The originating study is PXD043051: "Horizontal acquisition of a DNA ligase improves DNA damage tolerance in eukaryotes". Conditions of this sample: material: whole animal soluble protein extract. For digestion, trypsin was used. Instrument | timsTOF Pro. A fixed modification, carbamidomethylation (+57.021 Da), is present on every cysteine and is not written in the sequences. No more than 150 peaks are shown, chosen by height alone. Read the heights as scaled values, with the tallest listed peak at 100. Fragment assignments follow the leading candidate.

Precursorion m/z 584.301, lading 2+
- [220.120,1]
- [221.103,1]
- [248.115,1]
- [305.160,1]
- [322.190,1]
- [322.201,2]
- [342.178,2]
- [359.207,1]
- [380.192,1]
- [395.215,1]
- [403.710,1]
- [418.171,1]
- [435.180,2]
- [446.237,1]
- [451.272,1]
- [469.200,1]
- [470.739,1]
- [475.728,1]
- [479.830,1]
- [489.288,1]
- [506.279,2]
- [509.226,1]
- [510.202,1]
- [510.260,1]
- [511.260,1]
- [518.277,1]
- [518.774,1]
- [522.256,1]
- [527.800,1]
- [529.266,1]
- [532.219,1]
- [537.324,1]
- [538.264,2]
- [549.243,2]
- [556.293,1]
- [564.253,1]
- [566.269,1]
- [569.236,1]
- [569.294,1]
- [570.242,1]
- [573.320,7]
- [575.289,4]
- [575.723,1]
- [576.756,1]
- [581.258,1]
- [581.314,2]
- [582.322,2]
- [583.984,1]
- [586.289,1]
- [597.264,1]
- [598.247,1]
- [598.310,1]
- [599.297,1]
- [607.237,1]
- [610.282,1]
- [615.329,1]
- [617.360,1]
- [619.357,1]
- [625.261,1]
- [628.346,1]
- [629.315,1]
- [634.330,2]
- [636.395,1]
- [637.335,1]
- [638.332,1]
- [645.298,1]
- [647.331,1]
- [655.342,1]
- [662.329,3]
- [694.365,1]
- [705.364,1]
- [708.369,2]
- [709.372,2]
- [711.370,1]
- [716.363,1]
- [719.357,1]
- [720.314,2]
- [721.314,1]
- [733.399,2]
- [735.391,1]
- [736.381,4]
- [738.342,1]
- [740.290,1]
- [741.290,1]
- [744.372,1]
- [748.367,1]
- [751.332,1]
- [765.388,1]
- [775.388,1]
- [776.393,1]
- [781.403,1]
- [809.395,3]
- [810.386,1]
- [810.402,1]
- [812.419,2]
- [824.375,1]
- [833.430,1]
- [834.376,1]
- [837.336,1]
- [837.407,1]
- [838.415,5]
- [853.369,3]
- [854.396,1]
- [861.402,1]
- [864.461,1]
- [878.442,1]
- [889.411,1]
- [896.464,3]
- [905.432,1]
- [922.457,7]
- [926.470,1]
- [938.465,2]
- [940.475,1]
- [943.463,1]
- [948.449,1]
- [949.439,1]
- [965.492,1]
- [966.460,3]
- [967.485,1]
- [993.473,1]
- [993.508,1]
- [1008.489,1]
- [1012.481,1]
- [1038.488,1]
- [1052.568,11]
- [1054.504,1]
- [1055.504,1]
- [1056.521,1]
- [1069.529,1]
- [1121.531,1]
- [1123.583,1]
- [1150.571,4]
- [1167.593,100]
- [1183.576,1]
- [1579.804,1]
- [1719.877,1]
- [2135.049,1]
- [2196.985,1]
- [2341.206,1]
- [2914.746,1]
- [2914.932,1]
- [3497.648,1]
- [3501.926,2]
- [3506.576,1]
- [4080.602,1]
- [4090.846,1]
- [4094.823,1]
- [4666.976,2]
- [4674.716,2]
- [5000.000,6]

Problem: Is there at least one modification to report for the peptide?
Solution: Modifications to report: none.

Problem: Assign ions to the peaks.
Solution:
ion	m/z
y3	359.207
y4	506.279
y5	619.357
y6	733.399
y7	896.464
y8	1052.568
b4	549.243
b5	662.329
b6	809.395
b8	993.473
y3-NH3	342.178
y8-NH3++	518.277
b3-NH3	418.171
b4-NH3	532.219
b5-NH3	645.298
a5	634.330
a6	781.403
a8	965.492
precursor-H2O++	575.289
precursor	1167.593
y8-NH3++ M+1	518.774
b6 M+1	810.402

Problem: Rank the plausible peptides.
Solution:
1) DRYNIFPSR [almost certain, 99%]

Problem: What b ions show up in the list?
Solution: b4, b5, b6 and b8.

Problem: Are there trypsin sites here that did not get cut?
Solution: 1, namely after R2.

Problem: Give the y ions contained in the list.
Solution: y3, y4, y5, y6, y7 and y8.